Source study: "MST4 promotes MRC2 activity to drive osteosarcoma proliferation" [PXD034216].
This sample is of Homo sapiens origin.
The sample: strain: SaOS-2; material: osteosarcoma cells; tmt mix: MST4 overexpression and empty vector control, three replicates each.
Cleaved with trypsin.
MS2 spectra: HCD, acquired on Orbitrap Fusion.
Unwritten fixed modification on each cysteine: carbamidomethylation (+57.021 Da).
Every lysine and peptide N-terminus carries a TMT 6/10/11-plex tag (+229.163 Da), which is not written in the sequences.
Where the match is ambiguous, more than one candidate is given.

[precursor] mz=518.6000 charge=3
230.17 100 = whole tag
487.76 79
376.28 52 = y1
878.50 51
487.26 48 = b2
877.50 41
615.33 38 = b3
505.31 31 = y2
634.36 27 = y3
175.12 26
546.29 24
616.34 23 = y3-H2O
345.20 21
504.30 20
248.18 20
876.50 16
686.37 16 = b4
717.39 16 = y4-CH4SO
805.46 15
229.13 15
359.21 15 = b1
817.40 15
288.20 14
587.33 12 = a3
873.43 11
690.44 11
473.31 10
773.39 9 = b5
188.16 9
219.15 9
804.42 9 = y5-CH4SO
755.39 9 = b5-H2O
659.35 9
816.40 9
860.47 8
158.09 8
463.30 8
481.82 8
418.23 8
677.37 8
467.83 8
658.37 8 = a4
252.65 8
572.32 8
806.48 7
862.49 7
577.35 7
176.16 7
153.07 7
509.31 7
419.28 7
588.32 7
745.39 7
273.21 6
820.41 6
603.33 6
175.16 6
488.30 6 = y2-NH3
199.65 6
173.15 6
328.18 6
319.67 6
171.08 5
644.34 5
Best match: EQQASM(+15.99)EEK - very strong, 99%
Monoisotopic mass: 1552.7809 Da
Residues the ladder does not order: none